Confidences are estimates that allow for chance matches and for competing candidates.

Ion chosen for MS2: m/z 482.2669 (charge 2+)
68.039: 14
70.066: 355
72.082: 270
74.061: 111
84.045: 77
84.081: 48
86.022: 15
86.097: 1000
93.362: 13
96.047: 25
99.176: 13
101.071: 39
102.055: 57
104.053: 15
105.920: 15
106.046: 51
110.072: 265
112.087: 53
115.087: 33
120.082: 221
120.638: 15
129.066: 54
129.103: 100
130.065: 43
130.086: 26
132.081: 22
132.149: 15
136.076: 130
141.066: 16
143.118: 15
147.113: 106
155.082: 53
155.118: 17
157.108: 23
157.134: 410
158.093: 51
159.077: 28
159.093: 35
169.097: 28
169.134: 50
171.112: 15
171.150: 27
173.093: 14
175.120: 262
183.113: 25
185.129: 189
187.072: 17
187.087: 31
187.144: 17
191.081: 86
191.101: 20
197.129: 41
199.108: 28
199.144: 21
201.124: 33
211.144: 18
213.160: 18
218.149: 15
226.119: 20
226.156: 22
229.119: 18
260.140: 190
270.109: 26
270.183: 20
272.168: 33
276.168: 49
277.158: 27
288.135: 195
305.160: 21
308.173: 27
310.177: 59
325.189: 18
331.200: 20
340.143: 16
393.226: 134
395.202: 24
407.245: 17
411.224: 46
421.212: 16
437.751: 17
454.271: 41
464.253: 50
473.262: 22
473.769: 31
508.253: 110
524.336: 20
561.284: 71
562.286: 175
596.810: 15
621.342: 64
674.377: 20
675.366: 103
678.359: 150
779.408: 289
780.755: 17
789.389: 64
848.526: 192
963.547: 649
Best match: ALTGLDAFR (confidence 99%)
Molecular formula: C43H70N12O13; Monoisotopic mass: 962.5185 Da; Explained intensity: 40%; Bond coverage: 6 of 8; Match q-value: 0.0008; Protein's organism: Streptomyces rimosus; Measured neutral mass: 962.519 Da; Order not fixed by the main ion series: A1-L2, A7-F8
Peak annotations: 86.097: immonium L/I, 157.134: a2, 779.408: y7, 175.120: y1, 120.082: immonium F, 185.129: b2, 678.359: y6, 393.226: y3, 74.061: immonium T, 508.253: y4, 621.342: y5, 112.087: immonium R-NH3, 158.093: y1-NH3, 157.108: y1-H2O, 473.262: precursor-H2O++, 305.160: y2-NH3, 325.189: b4-H2O

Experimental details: The origin of the sample is Streptomyces rimosus subsp. rimosus. Sample details: material: cells. Digestion protease: trypsin. The instrument used was Q Exactive HF. Note that fragments of known charge are reported as if singly charged.